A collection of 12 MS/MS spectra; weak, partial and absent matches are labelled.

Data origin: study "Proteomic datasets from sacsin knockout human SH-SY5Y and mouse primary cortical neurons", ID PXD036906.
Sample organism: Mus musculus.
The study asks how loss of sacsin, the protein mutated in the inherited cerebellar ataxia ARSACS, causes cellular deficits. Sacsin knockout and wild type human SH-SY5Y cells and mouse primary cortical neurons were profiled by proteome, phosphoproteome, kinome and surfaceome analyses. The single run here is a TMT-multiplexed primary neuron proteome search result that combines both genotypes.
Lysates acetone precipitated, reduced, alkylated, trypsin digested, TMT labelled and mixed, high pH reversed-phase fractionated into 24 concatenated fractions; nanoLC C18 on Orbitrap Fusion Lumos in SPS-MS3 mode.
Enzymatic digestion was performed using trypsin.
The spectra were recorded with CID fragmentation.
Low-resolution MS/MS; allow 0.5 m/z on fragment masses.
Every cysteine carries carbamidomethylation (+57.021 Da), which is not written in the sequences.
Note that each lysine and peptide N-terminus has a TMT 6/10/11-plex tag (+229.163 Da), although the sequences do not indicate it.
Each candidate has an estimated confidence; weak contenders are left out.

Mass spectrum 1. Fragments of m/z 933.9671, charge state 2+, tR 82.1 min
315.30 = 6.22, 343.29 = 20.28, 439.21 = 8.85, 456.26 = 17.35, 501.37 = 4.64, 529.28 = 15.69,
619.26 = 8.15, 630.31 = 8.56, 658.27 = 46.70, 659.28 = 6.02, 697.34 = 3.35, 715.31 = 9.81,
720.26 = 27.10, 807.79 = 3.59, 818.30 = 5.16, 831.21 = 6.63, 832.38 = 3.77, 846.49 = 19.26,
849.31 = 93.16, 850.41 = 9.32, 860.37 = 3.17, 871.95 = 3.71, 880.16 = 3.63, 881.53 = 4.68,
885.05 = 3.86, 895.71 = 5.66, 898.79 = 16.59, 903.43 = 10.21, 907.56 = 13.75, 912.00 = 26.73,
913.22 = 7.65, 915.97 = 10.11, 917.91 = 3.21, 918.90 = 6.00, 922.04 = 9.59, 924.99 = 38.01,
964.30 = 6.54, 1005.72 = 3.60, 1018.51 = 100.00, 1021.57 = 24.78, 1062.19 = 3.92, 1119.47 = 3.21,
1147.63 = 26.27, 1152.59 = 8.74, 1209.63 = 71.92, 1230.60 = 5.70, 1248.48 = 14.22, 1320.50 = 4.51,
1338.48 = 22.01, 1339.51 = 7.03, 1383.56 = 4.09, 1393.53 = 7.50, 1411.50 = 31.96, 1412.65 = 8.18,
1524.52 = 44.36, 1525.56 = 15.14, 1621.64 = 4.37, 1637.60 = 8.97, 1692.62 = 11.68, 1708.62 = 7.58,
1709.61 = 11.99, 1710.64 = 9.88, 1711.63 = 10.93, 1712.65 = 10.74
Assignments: y_4 456.26, y_5 619.26, y_6 720.26, y_7 849.31, y_8 964.30, y_9 1021.57, y_10 1152.59, y_11 1209.63, y_12 1338.48, y_13 1524.52, b_1 343.29, b_2 529.28, b_3 658.27, b_4 715.31, b_5 846.49, b_6 903.43, b_7 1018.51, b_8 1147.63, b_9 1248.48, b_10 1411.50, b_12 1621.64, b_13 1692.62, y_4-NH3 439.21, y_12-H2O 1320.50, b_4-H2O 697.34, b_9-H2O 1230.60, b_10-H2O 1393.53, a_1 315.30, a_2 501.37, a_3 630.31, a_5 818.30, a_8 1119.47, a_10 1383.56, p-H2O(2+) 924.99, b_3 isotope 659.28, y_7 isotope 850.41, y_12 isotope 1339.51, b_10 isotope 1412.65, y_13 isotope 1525.56
Peptide matches:
  LWEGMGDETYPLAR [99%]

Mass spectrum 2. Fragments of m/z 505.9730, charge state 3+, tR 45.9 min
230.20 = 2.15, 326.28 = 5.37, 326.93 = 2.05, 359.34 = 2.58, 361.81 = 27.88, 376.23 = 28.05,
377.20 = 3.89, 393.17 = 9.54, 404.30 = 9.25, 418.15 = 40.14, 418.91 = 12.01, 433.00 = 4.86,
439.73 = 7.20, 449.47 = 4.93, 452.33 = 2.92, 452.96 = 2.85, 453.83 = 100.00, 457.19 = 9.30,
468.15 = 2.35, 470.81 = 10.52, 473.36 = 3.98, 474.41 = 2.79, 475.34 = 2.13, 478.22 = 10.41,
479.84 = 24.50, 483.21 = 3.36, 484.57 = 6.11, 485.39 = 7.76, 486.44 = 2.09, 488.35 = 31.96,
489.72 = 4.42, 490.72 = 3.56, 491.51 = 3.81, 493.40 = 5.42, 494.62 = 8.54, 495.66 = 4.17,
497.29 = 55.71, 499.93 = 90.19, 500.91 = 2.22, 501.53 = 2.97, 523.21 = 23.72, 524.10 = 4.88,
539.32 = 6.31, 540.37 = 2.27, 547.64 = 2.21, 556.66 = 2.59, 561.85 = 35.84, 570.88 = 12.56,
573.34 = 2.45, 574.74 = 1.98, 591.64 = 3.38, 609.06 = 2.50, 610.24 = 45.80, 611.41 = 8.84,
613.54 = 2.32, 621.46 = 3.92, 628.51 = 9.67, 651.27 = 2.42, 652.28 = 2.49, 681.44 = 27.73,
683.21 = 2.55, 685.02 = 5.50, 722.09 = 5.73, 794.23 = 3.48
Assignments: y_1 376.23, y_2 523.21, y_3 610.24, y_4 681.44, b_4 651.27, b_5(2+) 361.81, b_6(2+) 418.15, b_7(2+) 453.83, b_8(2+) 497.29, b_9(2+) 570.88, b_8-H2O(2+) 488.35, b_9-H2O(2+) 561.85, p-H2O(3+) 499.93, y_1 isotope 377.20, y_2 isotope 524.10, y_3 isotope 611.41
Peptide matches:
  NHGLALASFK [99%]

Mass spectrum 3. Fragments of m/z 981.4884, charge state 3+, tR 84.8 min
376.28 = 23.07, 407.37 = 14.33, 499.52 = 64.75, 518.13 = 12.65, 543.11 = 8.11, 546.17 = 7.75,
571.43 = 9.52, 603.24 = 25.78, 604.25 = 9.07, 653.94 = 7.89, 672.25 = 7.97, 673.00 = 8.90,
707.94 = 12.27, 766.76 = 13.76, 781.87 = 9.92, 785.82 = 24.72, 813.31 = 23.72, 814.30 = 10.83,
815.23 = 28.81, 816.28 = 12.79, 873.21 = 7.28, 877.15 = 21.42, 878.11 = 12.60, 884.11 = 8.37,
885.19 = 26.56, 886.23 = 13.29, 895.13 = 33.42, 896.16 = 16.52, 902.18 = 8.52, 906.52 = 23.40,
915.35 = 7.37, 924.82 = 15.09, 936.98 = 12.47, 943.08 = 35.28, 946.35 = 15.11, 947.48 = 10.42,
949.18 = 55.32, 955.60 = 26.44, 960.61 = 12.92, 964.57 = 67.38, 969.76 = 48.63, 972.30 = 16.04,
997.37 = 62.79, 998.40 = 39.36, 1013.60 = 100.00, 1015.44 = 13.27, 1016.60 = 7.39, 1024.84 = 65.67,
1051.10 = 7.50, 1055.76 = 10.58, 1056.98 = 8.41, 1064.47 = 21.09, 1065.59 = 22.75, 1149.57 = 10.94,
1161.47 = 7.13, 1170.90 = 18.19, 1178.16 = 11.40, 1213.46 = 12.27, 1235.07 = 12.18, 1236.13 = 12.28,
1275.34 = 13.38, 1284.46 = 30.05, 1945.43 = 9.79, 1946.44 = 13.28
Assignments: y_1 376.28, y_3 546.17, y_4 603.24, y_6 813.31, y_6(2+) 407.37, y_8 997.37, y_8(2+) 499.52, y_10(2+) 571.43, y_12(2+) 672.25, y_13(2+) 707.94, y_14(2+) 781.87, y_16(2+) 915.35, y_17(2+) 972.30, y_19(2+) 1064.47, y_22(2+) 1213.46, b_3 518.13, b_6 815.23, b_7 902.18, b_19(2+) 1065.59, b_21(2+) 1170.90, b_24(2+) 1284.46, y_19-H3PO4(2+) 1015.44, b_7-NH3 885.19, b_17-H3PO4(2+) 924.82, b_17-H2O(2+) 964.57, b_21-H2O(2+) 1161.47, b_24-H3PO4(2+) 1235.07, p-H3PO4(3+) 949.18, y_4 isotope 604.25, y_6 isotope 814.30, b_6 isotope 816.28, b_7-NH3 isotope 886.23, y_8 isotope 998.40
Peptide matches:
  NSSPSISPNTS(+79.97)FASDGSPSPLGGIK [40%]
  NSSPSISPNT(+79.97)SFASDGSPSPLGGIK [20%]
  NSSPSISPNTSFAS(+79.97)DGSPSPLGGIK [15%]
  NSSPSISPNTSFASDGS(+79.97)PSPLGGIK [15%]

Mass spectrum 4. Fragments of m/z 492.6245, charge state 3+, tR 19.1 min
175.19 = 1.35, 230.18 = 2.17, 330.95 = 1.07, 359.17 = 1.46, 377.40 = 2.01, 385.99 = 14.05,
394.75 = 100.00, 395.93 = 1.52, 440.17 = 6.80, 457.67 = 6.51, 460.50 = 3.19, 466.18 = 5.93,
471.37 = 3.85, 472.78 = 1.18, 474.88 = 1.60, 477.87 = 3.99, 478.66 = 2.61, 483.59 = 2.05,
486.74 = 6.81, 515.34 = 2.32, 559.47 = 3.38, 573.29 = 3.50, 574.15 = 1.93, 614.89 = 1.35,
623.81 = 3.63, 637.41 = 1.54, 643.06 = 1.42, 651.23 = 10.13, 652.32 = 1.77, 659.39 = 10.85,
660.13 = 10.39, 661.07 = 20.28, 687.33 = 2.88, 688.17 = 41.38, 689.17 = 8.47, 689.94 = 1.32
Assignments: y_3 660.13, y_4(2+) 394.75, y_7(2+) 559.47, b_3 573.29, b_4 688.17, b_7(2+) 651.23, y_2-NH3 515.34, p-H2O(3+) 486.74, b_4 isotope 689.17
Peptide matches:
  ETLDQQKR [99%]

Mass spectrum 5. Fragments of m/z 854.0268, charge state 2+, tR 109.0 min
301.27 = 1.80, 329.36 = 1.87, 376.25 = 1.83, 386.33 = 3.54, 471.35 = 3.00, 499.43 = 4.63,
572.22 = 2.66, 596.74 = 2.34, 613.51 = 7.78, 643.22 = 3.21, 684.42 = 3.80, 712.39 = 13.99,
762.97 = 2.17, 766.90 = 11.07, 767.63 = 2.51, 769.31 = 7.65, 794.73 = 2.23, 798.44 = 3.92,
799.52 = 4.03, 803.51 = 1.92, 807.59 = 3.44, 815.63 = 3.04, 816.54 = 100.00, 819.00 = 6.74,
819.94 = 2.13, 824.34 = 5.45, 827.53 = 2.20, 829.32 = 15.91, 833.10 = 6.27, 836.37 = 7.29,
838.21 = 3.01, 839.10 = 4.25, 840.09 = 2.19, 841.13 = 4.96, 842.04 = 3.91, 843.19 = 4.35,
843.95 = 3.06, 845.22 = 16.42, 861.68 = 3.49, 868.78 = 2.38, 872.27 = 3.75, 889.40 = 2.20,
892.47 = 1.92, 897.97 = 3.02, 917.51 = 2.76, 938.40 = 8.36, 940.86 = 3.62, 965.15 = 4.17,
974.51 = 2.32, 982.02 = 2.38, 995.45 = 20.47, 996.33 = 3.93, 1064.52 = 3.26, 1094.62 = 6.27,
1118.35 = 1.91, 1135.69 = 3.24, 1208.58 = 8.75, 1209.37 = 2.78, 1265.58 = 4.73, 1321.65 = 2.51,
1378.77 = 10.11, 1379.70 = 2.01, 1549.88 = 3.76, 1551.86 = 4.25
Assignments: y_6 572.22, y_7 643.22, y_10 938.40, y_11 995.45, y_12 1094.62, y_13 1208.58, y_14 1321.65, y_15 1378.77, b_2 386.33, b_5 712.39, b_6 769.31, b_9 1064.52, b_10 1135.69, y_9-NH3 824.34, a_1 301.27, a_3 471.35, a_5 684.42, p-H2O(2+) 845.22, y_11 isotope 996.33, y_15 isotope 1379.70
Peptide matches:
  VGINVGPVVAGVIGAR [99%]

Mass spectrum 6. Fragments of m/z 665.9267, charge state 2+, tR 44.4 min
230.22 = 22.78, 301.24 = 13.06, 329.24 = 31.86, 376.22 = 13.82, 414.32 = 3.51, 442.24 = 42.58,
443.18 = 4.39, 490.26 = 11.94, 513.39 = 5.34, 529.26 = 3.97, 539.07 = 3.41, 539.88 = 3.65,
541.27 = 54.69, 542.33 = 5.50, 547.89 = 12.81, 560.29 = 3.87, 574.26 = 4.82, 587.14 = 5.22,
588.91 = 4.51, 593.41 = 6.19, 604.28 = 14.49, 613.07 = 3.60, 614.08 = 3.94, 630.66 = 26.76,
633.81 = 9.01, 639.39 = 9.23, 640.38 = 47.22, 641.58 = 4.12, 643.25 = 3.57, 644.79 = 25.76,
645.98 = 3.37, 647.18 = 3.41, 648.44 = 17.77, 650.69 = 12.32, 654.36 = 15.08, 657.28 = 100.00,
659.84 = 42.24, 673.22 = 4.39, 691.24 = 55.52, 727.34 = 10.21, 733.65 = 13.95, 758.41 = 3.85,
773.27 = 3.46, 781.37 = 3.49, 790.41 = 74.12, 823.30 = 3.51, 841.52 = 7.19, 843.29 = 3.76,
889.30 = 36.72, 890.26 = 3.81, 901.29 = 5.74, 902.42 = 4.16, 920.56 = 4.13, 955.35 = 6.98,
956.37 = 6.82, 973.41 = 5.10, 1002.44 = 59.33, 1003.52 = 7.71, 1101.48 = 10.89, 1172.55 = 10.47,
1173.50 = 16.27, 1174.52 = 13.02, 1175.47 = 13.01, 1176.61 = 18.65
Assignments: y_1 376.22, y_2 490.26, y_3 604.28, y_4 691.24, y_5 790.41, y_6 889.30, y_7 1002.44, b_1 329.24, b_2 442.24, b_3 541.27, b_4 640.38, b_5 727.34, b_6 841.52, y_4-H2O 673.22, y_5-NH3 773.27, a_1 301.24, a_2 414.32, a_3 513.39, p-H2O(2+) 657.28, b_2 isotope 443.18, b_3 isotope 542.33, b_4 isotope 641.58, y_6 isotope 890.26, y_7 isotope 1003.52
Peptide matches:
  VLVVSNNK [99%]

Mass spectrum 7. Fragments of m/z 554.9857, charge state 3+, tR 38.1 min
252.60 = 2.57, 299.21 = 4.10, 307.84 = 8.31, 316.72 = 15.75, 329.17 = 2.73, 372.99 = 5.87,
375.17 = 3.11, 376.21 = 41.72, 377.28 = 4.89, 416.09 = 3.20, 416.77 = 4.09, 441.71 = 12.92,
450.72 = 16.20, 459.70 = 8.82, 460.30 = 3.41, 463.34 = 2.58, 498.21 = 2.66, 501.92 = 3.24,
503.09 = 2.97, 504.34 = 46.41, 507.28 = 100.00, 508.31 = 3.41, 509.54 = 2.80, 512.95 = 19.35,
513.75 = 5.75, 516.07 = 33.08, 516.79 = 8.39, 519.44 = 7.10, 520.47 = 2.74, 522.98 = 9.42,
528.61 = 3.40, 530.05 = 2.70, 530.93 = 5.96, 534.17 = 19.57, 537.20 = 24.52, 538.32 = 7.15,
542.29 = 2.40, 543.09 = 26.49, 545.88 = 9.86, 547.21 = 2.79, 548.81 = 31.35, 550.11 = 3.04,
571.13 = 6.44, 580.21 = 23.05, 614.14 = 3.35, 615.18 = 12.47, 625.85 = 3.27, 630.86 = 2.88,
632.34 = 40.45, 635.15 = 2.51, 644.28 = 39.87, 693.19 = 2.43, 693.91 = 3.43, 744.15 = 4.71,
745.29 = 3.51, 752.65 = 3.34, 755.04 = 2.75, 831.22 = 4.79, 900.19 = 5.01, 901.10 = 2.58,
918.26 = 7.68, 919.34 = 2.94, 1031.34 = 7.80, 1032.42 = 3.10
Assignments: y_1 376.21, y_2 504.34, y_3 632.34, y_3(2+) 316.72, b_1 329.17, b_4 615.18, b_5 744.15, b_6 831.22, b_7 918.26, b_7(2+) 459.70, b_9(2+) 580.21, b_10(2+) 644.28, b_7-H2O(2+) 450.72, b_8-H2O(2+) 507.28, b_8(2+) or a_3 516.07, p-H2O(3+) 548.81, y_1 isotope 377.28
Peptide matches:
  VQSAESSLQQK [99%]

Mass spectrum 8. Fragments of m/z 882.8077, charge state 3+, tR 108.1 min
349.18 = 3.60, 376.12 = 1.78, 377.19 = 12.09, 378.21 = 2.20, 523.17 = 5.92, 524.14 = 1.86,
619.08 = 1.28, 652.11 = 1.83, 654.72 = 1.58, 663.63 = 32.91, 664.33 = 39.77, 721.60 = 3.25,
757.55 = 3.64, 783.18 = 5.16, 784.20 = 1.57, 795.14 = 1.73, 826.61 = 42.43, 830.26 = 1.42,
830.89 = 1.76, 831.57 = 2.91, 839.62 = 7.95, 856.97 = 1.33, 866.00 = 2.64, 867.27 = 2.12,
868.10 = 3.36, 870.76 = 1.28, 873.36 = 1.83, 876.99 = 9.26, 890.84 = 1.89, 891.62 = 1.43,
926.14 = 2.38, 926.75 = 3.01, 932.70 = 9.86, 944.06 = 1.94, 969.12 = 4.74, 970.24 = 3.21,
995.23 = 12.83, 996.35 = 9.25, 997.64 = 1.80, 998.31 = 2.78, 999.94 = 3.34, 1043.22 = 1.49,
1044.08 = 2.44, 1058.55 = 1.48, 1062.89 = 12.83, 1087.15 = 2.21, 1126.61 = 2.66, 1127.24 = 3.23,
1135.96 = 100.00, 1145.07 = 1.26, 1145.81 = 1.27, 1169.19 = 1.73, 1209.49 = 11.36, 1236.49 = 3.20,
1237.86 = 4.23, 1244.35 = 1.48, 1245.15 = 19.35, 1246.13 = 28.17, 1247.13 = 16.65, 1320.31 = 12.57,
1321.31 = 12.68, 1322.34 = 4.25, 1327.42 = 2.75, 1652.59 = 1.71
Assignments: y_2 523.17, y_4 783.18, y_6 969.12, y_7(2+) 664.33, y_8(2+) 721.60, y_10(2+) 826.61, y_12(2+) 926.75, y_13(2+) 999.94, y_15(2+) 1087.15, b_1 377.19, b_7 995.23, b_10 1320.31, b_11(2+) 839.62, b_12(2+) 868.10, b_13(2+) 932.70, b_14(2+) 998.31, b_15(2+) 1062.89, a_1 349.18, b_16(2+) or y_16(2+) 1135.96, p-H2O(3+) 876.99, b_1 isotope 378.21, y_2 isotope 524.14, y_4 isotope 784.20, y_6 isotope 970.24, b_7 isotope 996.35, b_10 isotope 1321.31
Peptide matches:
  FPSSFAEPLDKGEMEFK [99%]

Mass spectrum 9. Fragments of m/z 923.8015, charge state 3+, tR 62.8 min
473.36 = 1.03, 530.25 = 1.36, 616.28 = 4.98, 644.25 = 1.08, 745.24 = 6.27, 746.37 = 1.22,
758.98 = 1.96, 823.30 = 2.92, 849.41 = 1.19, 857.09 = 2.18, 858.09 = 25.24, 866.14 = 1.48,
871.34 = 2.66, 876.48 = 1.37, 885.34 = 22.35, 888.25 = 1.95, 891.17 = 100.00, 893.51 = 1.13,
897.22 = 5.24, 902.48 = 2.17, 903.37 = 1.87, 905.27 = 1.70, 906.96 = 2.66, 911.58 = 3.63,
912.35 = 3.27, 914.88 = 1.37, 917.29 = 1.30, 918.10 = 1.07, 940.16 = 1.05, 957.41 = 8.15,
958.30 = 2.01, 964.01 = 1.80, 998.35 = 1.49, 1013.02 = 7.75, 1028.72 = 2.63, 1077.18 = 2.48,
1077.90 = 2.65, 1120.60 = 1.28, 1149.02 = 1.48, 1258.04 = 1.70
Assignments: y_5 745.24, y_7 957.41, y_16(2+) 1077.90, b_4 616.28, b_12(2+) 823.30, b_15(2+) 1013.02, y_16-H3PO4(2+) 1028.72, b_13-H3PO4(2+) 858.09, p-H3PO4(3+) 891.17, y_5 isotope 746.37, y_7 isotope 958.30
Peptide matches:
  AEADASGNLTKES(+79.97)PDTNGPK [85%]
  something else [15%]

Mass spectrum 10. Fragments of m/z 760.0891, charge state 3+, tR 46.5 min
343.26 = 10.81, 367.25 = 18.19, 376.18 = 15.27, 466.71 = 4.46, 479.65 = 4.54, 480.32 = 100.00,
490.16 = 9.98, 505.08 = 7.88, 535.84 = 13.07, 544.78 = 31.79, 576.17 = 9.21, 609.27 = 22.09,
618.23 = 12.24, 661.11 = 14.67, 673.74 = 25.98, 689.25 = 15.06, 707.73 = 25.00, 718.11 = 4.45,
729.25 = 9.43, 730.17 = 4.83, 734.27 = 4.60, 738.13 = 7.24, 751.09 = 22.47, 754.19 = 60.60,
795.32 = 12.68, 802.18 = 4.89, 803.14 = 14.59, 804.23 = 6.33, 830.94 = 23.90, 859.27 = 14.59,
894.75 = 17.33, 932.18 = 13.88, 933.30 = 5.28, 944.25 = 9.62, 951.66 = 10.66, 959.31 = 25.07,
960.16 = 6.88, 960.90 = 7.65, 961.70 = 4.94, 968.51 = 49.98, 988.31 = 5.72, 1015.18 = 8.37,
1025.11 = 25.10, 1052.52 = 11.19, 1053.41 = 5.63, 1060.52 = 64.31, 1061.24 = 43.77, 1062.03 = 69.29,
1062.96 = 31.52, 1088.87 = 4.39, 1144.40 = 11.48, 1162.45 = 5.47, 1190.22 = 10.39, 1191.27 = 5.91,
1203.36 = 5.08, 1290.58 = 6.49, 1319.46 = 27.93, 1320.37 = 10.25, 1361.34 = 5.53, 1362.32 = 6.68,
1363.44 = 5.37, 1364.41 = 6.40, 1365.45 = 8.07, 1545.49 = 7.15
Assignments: y_1 376.18, y_2(2+) 367.25, y_4 959.31, y_4(2+) 480.32, y_5(2+) 544.78, y_6(2+) 609.27, y_7(2+) 673.74, y_8(2+) 738.13, y_9(2+) 795.32, y_10(2+) 830.94, y_11(2+) 894.75, y_12(2+) 968.51, b_1 343.26, b_2 490.16, b_3 618.23, b_4 689.25, b_5 803.14, b_6 932.18, b_6(2+) 466.71, b_7 1061.24, b_8 1190.22, b_9 1319.46, b_11 1545.49, b_12(2+) 951.66, y_8-H2O(2+) 729.25, p-H2O(3+) 754.19, b_5 isotope 804.23, b_6 isotope 933.30, y_4 isotope 960.16, b_8 isotope 1191.27, b_9 isotope 1320.37
Peptide matches:
  LFQANEEEEPEKK [99%]

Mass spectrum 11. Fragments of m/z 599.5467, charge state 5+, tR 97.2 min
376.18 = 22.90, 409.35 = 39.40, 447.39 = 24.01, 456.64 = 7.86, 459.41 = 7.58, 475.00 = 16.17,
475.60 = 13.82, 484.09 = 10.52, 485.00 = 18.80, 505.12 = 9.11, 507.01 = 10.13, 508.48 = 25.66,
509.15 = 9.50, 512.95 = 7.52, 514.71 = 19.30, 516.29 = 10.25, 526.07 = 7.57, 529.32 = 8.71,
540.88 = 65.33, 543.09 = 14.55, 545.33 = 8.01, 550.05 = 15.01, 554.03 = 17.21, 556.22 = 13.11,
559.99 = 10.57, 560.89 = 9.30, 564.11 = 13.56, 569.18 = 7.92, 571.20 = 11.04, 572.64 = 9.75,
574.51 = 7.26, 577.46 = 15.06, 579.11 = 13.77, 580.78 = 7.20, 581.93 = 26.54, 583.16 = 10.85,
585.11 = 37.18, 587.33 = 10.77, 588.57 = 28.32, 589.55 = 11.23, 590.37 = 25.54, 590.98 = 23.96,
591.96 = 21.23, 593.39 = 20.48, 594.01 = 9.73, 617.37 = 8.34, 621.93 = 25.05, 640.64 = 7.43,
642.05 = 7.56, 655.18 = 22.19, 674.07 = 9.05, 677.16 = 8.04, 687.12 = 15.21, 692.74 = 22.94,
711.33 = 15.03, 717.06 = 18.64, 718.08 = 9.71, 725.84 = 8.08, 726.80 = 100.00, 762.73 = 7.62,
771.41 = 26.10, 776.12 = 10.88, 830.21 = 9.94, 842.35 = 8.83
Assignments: y_1 376.18, y_5(2+) 409.35, y_13(2+) 771.41, b_11(2+) 726.80
Peptide matches:
  ERPISLGIFPLPAGDGLLTPDTQK [90%]

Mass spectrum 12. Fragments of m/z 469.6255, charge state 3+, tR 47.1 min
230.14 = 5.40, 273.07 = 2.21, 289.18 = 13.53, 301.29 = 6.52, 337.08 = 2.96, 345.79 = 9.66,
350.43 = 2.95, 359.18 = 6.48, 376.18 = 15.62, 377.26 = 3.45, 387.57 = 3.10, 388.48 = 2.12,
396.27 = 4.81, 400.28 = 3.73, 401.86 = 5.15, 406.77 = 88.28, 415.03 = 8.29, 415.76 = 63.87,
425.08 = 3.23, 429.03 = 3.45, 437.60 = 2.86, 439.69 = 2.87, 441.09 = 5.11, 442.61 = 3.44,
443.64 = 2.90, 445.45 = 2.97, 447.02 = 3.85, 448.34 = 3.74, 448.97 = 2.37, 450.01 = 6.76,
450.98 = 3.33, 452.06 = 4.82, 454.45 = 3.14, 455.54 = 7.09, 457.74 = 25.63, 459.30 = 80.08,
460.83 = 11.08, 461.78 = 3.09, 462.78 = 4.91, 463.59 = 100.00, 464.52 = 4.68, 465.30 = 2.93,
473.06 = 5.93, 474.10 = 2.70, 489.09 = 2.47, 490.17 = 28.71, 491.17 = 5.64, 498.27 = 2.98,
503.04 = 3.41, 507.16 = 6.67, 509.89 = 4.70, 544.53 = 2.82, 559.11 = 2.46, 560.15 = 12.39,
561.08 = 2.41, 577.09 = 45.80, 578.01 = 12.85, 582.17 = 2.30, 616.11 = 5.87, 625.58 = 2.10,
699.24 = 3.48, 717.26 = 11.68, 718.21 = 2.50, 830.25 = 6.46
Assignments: y_1 376.18, y_2 490.17, y_3 577.09, y_4(2+) 345.79, b_3 503.04, b_4 616.11, b_5 717.26, b_6 830.25, b_6(2+) 415.76, b_7(2+) 459.30, y_3-NH3 560.15, b_6-H2O(2+) 406.77, y_3(2+) or a_1 289.18, p-H2O(3+) 463.59, y_1 isotope 377.26, y_2 isotope 491.17, y_3-NH3 isotope 561.08, y_3 isotope 578.01, b_5 isotope 718.21
Peptide matches:
  SSVLTISNK [99%]